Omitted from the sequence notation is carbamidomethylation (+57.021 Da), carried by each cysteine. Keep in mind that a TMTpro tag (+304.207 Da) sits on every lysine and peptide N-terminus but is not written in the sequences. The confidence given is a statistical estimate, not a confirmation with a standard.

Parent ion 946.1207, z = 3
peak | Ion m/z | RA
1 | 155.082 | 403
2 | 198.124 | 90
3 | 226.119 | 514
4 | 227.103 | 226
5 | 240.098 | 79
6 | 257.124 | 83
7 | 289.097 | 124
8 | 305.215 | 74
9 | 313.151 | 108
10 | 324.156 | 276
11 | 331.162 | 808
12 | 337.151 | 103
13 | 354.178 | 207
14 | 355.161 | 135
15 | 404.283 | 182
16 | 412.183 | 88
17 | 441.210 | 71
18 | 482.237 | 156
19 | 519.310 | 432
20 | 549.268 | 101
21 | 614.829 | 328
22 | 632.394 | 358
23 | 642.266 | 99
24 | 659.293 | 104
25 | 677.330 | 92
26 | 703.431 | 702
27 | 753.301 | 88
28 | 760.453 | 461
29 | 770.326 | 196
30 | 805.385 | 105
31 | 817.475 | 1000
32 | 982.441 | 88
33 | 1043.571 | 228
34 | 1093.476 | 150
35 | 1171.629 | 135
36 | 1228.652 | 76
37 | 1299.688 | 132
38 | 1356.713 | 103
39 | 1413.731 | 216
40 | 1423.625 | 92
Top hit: VDLAGGPEQGAGGPPEPQQQCQPGAS (prob. 0.99)
Modified residues: only the fixed ones; Monoisotopic mass: 2835.3418 Da; Precursor error: -0.5 ppm; Protein: G-protein-signaling modulator 1 (GPSM1, Q86YR5); Organism: Homo sapiens
Fragment annotation: 817.475 [b6], 331.162 [y4], 703.431 [b4], 226.119 [int(PQ)], 760.453 [b5], 519.310 [b2], 155.082 [int(GP)], 632.394 [b3], 324.156 [int(PPE)], 1043.571 [b8], 227.103 [int(PE)], 1413.731 [b13], 354.178 [int(PQQ)], 770.326 [int(PQQQCQ)], 404.283 [b1], 482.237 [int(PQQQ)], 355.161 [int(PEQ)], 1171.629 [b9], 1299.688 [b11], 289.097 [int(QC)], 313.151 [y4-H2O], 337.151 [int(PEQ-H2O)], 1356.713 [b12], 549.268 [int(PPEPQ)], 642.266 [int(PQQQC)], 1423.625 [y13], 677.330 [int(PPEPQQ)], 198.124 [int(PQ-CO)], 412.183 [int(GPEQ)], 257.124 [int(QQ)], 1228.652 [b10], 305.215 [tag ion], 441.210 [y5-H2O]

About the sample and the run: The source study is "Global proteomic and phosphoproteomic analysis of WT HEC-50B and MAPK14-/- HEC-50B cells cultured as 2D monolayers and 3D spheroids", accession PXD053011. Sample from Homo sapiens. Sample details: strain: HEC-50B; material: cells; time: 12 days culture; extract: phosphopeptides (Fe-NTA enrichment); mixed conditions: wild type and MAPK14 knockout, 2D monolayer and 3D spheroid; fraction: 3. Proteins were subjected to digestion with trypsin. Acquisition details: instrument Orbitrap Exploris 480, fragmentation HCD.